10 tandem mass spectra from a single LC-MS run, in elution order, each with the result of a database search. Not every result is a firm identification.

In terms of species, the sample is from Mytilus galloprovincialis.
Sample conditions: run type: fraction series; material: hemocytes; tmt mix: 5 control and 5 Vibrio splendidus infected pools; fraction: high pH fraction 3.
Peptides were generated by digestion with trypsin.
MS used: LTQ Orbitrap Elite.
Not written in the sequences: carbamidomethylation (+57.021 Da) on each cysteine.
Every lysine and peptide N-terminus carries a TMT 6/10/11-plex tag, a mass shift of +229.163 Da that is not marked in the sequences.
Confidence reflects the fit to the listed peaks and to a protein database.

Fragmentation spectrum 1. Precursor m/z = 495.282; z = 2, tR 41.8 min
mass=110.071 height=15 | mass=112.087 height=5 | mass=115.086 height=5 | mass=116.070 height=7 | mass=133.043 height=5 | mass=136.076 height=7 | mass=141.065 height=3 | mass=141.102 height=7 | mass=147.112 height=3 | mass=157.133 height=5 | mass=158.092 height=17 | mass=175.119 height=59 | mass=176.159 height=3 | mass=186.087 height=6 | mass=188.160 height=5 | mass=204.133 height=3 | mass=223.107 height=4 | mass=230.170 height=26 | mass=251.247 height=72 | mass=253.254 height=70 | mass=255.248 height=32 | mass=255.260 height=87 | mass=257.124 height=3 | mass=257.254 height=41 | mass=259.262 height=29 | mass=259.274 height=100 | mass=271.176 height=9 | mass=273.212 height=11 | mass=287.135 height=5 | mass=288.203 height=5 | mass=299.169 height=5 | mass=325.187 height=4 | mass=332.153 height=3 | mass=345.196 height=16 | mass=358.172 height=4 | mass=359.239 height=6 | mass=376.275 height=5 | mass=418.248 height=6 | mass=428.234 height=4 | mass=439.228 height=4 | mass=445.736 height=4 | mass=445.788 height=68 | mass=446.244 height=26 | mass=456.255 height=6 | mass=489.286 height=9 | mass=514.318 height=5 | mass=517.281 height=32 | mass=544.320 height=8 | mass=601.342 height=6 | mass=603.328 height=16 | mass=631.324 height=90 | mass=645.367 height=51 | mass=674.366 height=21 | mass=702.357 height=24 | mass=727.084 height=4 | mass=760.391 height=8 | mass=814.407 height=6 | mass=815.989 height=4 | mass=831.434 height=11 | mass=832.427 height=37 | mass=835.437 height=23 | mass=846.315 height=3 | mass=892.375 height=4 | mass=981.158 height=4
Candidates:
* DTANALR (prob. 0.90)
PTMs: only the fixed ones; Chemical formula: C38[13C]4H73N12[15N]O14; Intensity explained: 38%
Annotated peaks: 175.119: y1+; 288.203: y2+; 359.239: y3+; 544.320: y5+; 645.367: y6+; 345.196: b1+; 446.244: b2+; 517.281: b3+; 631.324: b4+; 702.357: b5+; 158.092: y1-NH3+; 271.176: y2-NH3+; 456.255: y4-NH3+; 428.234: b2-H2O+; 418.248: a2+; 489.286: a3+; 603.328: a4+; 674.366: a5+; 257.124: int. ANA; 287.135: int. TAN; 299.169: int. NAL; 358.172: int. TANA; 112.087: imm. R-NH3; 230.170: cleaved tag

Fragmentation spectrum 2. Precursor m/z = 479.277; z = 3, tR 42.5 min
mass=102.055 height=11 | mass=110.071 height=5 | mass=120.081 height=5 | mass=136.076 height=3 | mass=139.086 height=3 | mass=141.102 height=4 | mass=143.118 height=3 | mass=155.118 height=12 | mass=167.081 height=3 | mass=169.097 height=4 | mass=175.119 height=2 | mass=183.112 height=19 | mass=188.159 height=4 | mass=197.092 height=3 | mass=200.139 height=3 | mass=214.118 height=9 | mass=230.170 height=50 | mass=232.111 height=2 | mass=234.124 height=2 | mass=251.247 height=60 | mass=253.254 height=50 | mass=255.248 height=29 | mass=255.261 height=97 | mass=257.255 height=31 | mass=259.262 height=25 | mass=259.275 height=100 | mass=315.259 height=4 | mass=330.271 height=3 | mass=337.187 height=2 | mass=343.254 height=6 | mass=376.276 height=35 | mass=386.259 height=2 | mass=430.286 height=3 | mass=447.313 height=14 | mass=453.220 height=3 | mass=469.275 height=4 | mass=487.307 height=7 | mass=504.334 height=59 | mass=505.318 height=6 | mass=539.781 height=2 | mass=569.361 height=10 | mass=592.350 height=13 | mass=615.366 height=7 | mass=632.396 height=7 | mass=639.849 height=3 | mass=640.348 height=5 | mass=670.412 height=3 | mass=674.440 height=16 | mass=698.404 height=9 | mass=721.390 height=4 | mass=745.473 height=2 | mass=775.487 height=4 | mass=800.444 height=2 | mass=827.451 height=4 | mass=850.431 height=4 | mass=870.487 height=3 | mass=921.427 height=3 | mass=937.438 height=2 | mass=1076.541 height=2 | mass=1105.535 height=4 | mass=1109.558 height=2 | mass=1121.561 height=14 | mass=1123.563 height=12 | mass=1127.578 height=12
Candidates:
* ISREESEK (prob. 0.90)
PTMs: only the fixed ones; Chemical formula: C55[13C]8H108N14[15N]2O21; Intensity explained: 20%
Annotated peaks: 376.276: y1+; 505.318: y2+; 592.350: y3+; 721.390: y4+; 850.431: y5+; 343.254: b1+; 430.286: b2+; 487.307: y2-H2O+; 1076.541: y7-NH3+; 569.361: b3-NH3+; 698.404: b4-NH3+; 827.451: b5-NH3+; 315.259: a1+; 102.055: imm. E; 230.170: cleaved tag

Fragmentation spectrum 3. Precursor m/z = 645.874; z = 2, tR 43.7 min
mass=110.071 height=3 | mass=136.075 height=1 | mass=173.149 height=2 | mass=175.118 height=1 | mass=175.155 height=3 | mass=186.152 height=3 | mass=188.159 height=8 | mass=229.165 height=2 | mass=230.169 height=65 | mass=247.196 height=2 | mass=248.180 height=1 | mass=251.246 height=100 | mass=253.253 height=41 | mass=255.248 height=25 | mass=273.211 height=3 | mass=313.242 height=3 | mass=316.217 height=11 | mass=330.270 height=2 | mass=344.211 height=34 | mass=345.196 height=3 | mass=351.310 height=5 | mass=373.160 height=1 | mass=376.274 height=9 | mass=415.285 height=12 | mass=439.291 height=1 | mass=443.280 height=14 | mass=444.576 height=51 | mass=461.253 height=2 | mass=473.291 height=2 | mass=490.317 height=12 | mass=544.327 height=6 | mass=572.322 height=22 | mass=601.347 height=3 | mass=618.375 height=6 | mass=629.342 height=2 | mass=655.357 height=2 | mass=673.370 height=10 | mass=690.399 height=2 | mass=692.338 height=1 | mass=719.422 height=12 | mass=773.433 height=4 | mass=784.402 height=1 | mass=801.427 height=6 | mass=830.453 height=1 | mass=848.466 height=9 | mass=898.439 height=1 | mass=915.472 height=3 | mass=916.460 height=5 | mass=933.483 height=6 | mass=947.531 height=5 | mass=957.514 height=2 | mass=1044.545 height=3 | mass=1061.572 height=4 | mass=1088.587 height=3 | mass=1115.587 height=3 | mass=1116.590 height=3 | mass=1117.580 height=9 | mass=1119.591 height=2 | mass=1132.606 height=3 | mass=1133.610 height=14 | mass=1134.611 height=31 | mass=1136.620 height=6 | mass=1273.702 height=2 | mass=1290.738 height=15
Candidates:
* NVETQNK (prob. 0.75)
* something unlisted (prob. 0.25)
Annotated peaks: 376.274: y1+; 490.317: y2+; 618.375: y3+; 719.422: y4+; 848.466: y5+; 947.531: y6+; 344.211: b1+; 443.280: b2+; 572.322: b3+; 673.370: b4+; 801.427: b5+; 915.472: b6+; 473.291: y2-NH3+; 601.347: y3-NH3+; 830.453: y5-H2O+; 655.357: b4-H2O+; 784.402: b5-NH3+; 898.439: b6-NH3+; 316.217: a1+; 415.285: a2+; 544.327: a3+; 773.433: a5+; 1290.738: parent+; 230.169: cleaved tag

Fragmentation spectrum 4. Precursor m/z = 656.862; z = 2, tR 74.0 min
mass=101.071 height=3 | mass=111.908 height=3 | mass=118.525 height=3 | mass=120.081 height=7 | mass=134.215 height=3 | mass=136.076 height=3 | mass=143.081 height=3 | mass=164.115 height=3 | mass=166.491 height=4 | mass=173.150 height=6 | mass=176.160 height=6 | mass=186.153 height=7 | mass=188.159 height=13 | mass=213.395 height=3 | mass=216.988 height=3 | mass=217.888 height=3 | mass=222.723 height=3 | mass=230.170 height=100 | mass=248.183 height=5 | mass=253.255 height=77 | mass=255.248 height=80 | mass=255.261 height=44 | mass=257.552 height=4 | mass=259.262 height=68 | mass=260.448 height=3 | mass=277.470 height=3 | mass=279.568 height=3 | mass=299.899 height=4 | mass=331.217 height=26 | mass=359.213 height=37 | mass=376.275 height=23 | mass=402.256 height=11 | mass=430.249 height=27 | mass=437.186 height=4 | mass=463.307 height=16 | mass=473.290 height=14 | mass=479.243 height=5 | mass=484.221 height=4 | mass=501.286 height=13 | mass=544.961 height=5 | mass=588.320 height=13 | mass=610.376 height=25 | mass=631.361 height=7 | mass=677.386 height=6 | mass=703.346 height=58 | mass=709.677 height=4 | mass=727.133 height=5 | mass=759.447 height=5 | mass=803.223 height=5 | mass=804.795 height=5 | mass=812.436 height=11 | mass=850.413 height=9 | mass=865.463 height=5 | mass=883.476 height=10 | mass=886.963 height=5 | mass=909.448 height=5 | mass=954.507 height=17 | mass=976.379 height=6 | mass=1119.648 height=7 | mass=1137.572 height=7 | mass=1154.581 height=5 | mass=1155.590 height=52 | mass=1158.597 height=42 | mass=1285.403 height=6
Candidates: unknown

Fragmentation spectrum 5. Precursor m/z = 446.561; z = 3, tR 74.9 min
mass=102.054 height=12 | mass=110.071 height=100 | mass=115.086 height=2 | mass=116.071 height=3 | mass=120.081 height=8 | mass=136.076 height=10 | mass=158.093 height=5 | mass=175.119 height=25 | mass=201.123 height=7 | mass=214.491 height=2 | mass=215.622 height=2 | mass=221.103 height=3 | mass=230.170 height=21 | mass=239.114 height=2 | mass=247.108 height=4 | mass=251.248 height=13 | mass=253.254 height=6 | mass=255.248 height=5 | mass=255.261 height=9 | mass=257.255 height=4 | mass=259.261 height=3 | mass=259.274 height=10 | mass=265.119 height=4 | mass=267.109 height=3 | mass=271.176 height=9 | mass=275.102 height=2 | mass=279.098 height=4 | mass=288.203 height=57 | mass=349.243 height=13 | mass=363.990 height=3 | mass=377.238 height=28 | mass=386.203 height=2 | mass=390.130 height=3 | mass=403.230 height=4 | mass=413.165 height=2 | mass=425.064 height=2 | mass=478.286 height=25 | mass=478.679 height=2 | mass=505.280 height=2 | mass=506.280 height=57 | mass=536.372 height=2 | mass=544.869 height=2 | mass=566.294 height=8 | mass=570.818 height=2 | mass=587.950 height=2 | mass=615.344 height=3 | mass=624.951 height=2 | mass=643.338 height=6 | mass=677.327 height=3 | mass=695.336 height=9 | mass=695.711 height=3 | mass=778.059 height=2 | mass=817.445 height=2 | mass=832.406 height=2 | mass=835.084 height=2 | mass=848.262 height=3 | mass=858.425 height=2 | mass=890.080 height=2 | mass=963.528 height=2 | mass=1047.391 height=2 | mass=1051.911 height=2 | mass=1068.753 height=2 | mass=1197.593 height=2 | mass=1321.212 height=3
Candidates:
* FEHEYDIR (prob. 0.99)
PTMs: only the fixed ones; Chemical formula: C58[13C]4H89N14[15N]O18; Intensity explained: 76%
Annotated peaks: 175.119: y1+; 288.203: y2+; 403.230: y3+; 566.294: y4+; 695.336: y5+; 377.238: b1+; 506.280: b2+; 643.338: b3+; 158.093: y1-NH3+; 271.176: y2-NH3+; 386.203: y3-NH3+; 677.327: y5-H2O+; 349.243: a1+; 478.286: a2+; 615.344: a3+; 239.114: int. EH-CO; 267.109: int. EH; 279.098: int. YD; 102.054: imm. E; 110.071: imm. H; 120.081: imm. F; 136.076: imm. Y; 230.170: cleaved tag

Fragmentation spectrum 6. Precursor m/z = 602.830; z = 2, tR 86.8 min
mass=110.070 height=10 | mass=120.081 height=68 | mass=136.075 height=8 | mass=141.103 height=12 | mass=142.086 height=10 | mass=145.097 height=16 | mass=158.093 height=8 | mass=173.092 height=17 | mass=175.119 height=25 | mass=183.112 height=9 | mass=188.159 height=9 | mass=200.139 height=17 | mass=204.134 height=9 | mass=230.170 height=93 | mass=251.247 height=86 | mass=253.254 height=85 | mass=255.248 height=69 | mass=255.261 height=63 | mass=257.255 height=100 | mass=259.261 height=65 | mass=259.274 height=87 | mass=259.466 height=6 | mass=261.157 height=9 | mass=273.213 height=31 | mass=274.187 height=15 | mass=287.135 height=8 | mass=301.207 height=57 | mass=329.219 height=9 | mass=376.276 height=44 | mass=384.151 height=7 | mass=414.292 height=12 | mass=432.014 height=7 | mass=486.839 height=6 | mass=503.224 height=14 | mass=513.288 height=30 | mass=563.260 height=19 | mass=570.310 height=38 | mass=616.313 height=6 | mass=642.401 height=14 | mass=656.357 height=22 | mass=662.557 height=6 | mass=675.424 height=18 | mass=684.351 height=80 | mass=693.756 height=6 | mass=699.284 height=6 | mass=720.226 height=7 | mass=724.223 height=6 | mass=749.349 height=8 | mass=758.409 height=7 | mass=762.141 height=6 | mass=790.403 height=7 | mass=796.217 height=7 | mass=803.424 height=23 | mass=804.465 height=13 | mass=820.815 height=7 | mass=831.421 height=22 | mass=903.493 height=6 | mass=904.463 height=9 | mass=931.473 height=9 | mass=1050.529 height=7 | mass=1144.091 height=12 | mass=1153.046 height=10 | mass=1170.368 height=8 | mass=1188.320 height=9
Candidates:
* ALIDCEVR (prob. 0.65)
* something unlisted (prob. 0.35)
Annotated peaks: 175.119: y1+; 274.187: y2+; 563.260: y4+; 904.463: y7+; 301.207: b1+; 414.292: b2+; 642.401: b4+; 931.473: b6+; 158.093: y1-NH3+; 273.213: a1+; 230.170: cleaved tag

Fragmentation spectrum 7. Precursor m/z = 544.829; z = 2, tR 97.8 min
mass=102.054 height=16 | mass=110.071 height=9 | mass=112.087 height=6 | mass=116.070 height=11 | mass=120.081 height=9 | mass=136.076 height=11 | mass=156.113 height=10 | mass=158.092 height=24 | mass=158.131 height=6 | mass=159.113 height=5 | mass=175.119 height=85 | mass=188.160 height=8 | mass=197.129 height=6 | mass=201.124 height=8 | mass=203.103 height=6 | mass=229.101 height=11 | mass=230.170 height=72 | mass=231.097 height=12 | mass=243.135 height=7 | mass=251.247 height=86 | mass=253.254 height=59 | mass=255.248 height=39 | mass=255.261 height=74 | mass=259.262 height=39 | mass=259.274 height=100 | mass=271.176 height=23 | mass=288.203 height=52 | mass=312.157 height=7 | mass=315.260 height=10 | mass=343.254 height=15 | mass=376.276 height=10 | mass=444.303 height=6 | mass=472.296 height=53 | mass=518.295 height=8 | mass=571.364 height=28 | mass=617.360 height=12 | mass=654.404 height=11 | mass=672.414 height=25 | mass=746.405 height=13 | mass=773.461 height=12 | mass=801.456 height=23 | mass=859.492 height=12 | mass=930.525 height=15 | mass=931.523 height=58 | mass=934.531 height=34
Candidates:
* LEVTELR (prob. 0.95)
PTMs: only the fixed ones; Chemical formula: C45[13C]4H86N11[15N]O15; Intensity explained: 43%
Annotated peaks: 175.119: y1+; 288.203: y2+; 518.295: y4+; 617.360: y5+; 746.405: y6+; 343.254: b1+; 472.296: b2+; 571.364: b3+; 672.414: b4+; 801.456: b5+; 158.092: y1-NH3+; 271.176: y2-NH3+; 654.404: b4-H2O+; 315.260: a1+; 444.303: a2+; 773.461: a5+; 102.054: imm. E; 112.087: imm. R-NH3; 230.170: cleaved tag

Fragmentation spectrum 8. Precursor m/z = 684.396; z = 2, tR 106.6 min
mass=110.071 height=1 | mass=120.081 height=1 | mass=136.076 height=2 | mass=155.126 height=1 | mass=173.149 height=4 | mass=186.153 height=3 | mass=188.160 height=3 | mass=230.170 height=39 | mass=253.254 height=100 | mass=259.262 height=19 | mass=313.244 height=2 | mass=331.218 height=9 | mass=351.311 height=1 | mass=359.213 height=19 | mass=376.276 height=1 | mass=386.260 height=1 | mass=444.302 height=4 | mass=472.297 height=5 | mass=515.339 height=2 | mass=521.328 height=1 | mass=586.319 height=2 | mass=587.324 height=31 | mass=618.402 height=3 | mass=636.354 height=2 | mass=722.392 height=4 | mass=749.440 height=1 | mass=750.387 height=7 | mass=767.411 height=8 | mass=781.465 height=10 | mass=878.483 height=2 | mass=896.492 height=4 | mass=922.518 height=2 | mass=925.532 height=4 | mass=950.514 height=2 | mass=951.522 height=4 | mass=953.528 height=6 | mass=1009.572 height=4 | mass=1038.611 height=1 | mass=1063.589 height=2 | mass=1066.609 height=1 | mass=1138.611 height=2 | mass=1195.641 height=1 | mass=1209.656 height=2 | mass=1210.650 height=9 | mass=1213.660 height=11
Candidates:
* EIDYKLE (prob. 0.45)
* something unlisted (prob. 0.55)
Annotated peaks: 618.402: y3+; 781.465: y4+; 896.492: y5+; 1009.572: y6+; 359.213: b1+; 472.297: b2+; 587.324: b3+; 750.387: b4+; 878.483: y5-H2O+; 331.218: a1+; 444.302: a2+; 722.392: a4+; 636.354: int. DYK; 749.440: int. IDYK; 136.076: imm. Y; 230.170: cleaved tag

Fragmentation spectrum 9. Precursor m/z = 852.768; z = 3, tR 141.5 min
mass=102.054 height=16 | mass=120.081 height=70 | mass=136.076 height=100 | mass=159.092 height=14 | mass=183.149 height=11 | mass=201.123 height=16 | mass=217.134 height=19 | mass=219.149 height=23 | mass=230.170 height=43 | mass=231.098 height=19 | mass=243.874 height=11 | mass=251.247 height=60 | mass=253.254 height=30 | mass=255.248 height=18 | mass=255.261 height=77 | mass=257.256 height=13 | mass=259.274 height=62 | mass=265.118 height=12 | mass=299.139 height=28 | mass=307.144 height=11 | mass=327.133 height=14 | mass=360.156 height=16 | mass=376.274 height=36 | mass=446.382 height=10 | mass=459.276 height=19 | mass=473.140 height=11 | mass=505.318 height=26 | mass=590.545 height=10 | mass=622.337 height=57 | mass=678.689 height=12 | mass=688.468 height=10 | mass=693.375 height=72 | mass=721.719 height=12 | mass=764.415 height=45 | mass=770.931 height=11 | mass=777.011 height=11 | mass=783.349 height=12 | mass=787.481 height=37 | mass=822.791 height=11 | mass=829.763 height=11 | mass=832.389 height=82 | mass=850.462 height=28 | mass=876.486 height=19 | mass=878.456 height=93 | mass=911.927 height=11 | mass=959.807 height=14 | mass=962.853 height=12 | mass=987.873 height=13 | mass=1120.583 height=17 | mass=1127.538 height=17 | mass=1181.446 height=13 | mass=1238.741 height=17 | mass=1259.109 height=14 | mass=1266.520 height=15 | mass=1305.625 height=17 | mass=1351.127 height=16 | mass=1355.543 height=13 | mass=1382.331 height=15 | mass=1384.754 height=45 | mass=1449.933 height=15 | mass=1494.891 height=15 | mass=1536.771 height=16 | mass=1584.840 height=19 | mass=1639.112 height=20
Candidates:
* TQYAANPFDSINEEEIEK (prob. 0.90)
PTMs: only the fixed ones; Chemical formula: C107[13C]8H176N24[15N]2O39; Intensity explained: 39%
Annotated peaks: 376.274: y1+; 505.318: y2+; 876.486: y5+; 459.276: b2+; 622.337: b3+; 693.375: b4+; 764.415: b5+; 878.456: b6+; 850.462: a6+; 360.156: int. PFD; 102.054: imm. E; 120.081: imm. F; 136.076: imm. Y; 230.170: cleaved tag

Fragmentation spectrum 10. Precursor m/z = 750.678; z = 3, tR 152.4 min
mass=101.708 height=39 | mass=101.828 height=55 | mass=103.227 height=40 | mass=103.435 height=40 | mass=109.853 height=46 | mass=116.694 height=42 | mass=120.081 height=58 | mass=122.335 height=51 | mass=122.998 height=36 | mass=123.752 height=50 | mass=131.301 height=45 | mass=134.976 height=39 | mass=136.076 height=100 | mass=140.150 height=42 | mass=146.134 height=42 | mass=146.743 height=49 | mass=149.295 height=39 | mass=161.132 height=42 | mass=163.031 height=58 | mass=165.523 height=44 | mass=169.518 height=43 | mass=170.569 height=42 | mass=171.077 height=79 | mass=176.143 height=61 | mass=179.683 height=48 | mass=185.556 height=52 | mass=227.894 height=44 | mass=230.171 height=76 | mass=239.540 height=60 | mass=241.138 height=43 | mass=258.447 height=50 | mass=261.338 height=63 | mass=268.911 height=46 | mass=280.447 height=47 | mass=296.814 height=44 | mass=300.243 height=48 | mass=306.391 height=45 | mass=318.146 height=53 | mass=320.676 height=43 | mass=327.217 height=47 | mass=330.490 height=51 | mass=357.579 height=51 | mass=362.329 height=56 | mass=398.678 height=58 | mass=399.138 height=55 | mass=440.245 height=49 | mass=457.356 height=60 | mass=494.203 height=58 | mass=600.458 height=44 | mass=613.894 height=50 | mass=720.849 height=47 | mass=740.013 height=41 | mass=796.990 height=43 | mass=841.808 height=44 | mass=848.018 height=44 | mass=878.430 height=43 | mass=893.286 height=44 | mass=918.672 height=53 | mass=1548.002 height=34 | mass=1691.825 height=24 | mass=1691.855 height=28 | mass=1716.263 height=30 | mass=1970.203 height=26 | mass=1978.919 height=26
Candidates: unidentified